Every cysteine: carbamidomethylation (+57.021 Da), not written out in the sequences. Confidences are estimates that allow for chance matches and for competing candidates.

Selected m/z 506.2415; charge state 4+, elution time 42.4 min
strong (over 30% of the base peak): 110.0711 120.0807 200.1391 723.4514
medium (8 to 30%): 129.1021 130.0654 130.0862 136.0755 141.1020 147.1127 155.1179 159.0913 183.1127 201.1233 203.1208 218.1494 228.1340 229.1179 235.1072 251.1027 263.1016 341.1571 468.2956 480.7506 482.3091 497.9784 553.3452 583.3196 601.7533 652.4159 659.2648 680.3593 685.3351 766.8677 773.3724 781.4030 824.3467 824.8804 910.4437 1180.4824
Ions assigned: H immonium at 110.0711, F immonium at 120.0807, y1-18 at 129.1021, y1-17 at 130.0862, Y immonium at 136.0755, y1 at 147.1127, a2 at 200.1391, y2-17 at 201.1233, y2 at 218.1494, b2 at 228.1340, int. ID at 229.1179, int. FD-28 at 235.1072, int. FD at 263.1016, y4 at 468.2956, y5 at 583.3196, y11^2 at 685.3351, y12^2 at 766.8677
Proposed peptide: NIFDYCRENNIDHIAK, high, 90%
Chemical formula: C87H132N26O28S; Monoisotopic mass: 2020.9425 Da; Error: -2.8 ppm; Intensity explained: 55%; Bonds covered: 7 of 15; Observed mass: 2020.937 Da; Order not shown by the fragments: N1-I2, F3-D4, C6-I11, H13-I14

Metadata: The study's record names Homo sapiens and Mus musculus. Recorded for this sample: strain: C57BL/6; material: cerebellum; genotype: Sacs knockout; extract: whole tissue lysate (8 M urea); method: Orbitrap Exploris 480. Digestion protease: trypsin. Fragmentation method: HCD.